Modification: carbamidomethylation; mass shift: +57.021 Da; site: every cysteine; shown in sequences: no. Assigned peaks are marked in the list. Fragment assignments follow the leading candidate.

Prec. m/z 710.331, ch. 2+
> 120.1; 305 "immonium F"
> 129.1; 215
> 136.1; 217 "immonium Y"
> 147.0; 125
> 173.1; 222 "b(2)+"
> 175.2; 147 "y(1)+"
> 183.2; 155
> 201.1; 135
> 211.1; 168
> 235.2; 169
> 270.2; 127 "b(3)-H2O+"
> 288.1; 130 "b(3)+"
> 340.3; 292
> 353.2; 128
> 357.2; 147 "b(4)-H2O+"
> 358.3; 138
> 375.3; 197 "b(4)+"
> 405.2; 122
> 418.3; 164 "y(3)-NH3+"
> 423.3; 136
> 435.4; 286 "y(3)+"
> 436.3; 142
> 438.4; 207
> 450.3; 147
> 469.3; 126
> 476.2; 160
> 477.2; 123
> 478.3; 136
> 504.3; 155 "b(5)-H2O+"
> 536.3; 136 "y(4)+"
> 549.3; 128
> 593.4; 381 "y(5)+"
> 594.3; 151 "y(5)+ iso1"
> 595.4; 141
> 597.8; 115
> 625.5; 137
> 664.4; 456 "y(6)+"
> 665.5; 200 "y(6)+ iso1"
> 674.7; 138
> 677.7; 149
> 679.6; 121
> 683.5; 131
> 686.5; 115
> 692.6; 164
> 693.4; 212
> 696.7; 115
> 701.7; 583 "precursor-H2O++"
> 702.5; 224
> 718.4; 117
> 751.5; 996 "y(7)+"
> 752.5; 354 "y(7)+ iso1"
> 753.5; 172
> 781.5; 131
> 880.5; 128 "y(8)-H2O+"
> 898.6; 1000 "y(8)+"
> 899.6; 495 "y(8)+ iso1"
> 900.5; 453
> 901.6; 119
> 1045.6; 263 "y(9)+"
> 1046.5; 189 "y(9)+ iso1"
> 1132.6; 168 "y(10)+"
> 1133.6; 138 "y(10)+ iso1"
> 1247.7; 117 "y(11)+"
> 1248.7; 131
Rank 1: ATDSFFSAGTPYR (99%)
Mods: none
Calculated mass: 1418.6466 Da
Share of listed intensity explained: 57%
Backbone bonds with an ion: 10 of 12
Protein match: Uncharacterized protein (TGME49_320760, A0A125YND7)
Position in protein: 50-62
Protein's organism: Toxoplasma gondii
Residues the ladder does not order: A1-T2, P11-Y12

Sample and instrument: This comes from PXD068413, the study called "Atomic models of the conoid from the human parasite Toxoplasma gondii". The origin of the sample is Toxoplasma gondii. Proteins were proteolysed with trypsin. Mass spectrometer: Orbitrap Eclipse. Expect fragment mass errors of up to 0.5 m/z.